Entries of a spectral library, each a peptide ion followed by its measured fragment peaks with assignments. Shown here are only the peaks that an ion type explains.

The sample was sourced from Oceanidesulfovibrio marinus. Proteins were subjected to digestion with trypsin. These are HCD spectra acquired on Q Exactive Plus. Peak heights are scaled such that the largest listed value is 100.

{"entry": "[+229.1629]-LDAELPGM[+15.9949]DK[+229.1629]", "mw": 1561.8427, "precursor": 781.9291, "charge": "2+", "MZ": [230.170, 315.259, 343.253, 376.275, 458.280, 491.301, 529.317, 658.360, 728.413, 743.449, 749.929, 771.444, 772.924, 773.429, 792.411, 841.497, 905.497, 1041.578, 1105.578, 1123.579], "rel": [21.48, 3.45, 5.99, 25.51, 14.64, 1.99, 2.56, 13.83, 12.67, 1.82, 100.00, 12.39, 3.05, 3.91, 7.43, 2.38, 1.85, 2.86, 2.19, 2.58], "label": ["cleaved tag", "a1", "b1", "y1", "b2", "y2", "b3", "b4", "y5-CH4SO", "a5", "prec-CH4SO++", "b5", "prec-H2O++", "prec-H2O++ isotope", "y5", "y6-CH4SO", "y6", "y8-CH4SO", "y8", "b9-CH4SO"]}
How sure: 0.99

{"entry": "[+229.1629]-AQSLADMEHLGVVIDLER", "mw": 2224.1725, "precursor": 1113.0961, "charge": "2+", "MZ": [175.119, 230.170, 273.212, 301.207, 417.245, 429.265, 488.304, 516.298, 532.272, 601.387, 629.381, 645.359, 700.417, 741.386, 744.426, 815.445, 900.514, 904.971, 946.485, 1013.601, 1075.528, 1104.089, 1104.588, 1150.660, 1212.582, 1325.675, 1410.740, 1525.765, 1596.811, 1796.915, 1808.943], "rel": [64.13, 38.81, 9.41, 33.18, 100.00, 30.99, 7.97, 25.71, 16.27, 9.95, 26.48, 15.67, 26.46, 11.09, 15.18, 72.47, 26.61, 8.07, 10.05, 16.98, 28.14, 23.93, 41.19, 23.63, 14.67, 11.57, 37.26, 11.75, 19.02, 8.66, 15.38], "label": ["y1", "cleaved tag", "a1", "b1", "y3", "b2", "a3", "b3", "y4", "a4", "b4", "y5", "b5", "b12++", "y6", "b6", "y8", "b15++", "b7", "y9", "b8", "prec-H2O++", "prec-NH3++", "y10", "b9", "b10", "y12", "y13", "y14", "y16", "b15"]}
How sure: 0.99

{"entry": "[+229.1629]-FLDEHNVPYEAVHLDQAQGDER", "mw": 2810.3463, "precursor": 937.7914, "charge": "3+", "MZ": [110.071, 175.119, 230.170, 304.161, 390.165, 436.228, 461.202, 493.250, 542.784, 584.770, 605.349, 734.396, 772.882, 803.363, 864.402, 890.947, 918.390, 985.493, 1031.475, 1084.563, 1159.565, 1160.066, 1168.534, 1727.795], "rel": [27.23, 24.69, 21.37, 74.14, 13.93, 34.84, 18.66, 100.00, 48.36, 23.76, 30.08, 16.66, 28.67, 20.07, 24.37, 13.56, 29.05, 22.38, 28.36, 47.17, 15.34, 25.63, 37.38, 22.52], "label": ["H immonium", "y1", "cleaved tag", "y2", "PYE internal", "b5++", "PYEA internal", "b6++", "b7++", "y10++", "b3", "b4", "b11++", "y7", "y15++", "b13++", "y8", "b6", "y9", "b7", "b18-H2O++", "b18-NH3++", "y10", "y15"]}
How sure: 0.99

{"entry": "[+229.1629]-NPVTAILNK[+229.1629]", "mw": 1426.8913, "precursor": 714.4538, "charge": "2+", "MZ": [197.128, 230.170, 316.218, 344.213, 369.213, 376.275, 441.265, 490.318, 512.339, 540.334, 603.402, 641.381, 705.447, 705.940, 712.417, 716.486, 787.524, 825.503, 888.572, 938.587, 1084.692], "rel": [4.84, 63.07, 16.66, 100.00, 5.00, 29.80, 5.66, 19.37, 6.05, 15.35, 25.84, 10.95, 7.64, 27.82, 11.36, 11.79, 11.27, 13.96, 19.95, 7.56, 47.92], "label": ["PV internal", "cleaved tag", "a1", "b1", "PVTA internal", "y1", "b2", "y2", "a3", "b3", "y3", "b4", "prec-H2O++", "prec-NH3++", "b5", "y4", "y5", "b6", "y6", "b7", "y8"]}
How sure: 0.99